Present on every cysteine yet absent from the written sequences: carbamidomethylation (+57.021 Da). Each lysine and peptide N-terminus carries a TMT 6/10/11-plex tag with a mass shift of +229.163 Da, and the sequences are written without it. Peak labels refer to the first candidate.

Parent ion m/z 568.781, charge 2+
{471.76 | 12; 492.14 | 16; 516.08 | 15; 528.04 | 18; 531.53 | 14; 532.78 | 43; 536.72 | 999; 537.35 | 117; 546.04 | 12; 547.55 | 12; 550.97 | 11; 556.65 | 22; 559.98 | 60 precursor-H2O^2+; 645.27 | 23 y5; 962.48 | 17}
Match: M[+15.9949]DEVQNR
Match probability: 0.90
Alternative assignments: nothing close
Modifications: oxidation on M1; Intensity explained: 6%; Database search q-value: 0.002; Source protein: Tudor domain-containing protein 7 (Tdrd7, Q8K1H1); Residues: 223-229; Species: Mus musculus; Precursor neutral mass: 1135.547 Da; Order taken from the database: M1-D2, E3-R7

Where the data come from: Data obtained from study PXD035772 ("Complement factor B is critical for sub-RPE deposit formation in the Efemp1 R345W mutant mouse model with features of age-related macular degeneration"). The sample is from Mus musculus. The digest was prepared with trypsin. The instrument in this experiment was Orbitrap Fusion Lumos; ions were fragmented by CID. Fragment masses are of low resolution, good to about 0.5 m/z.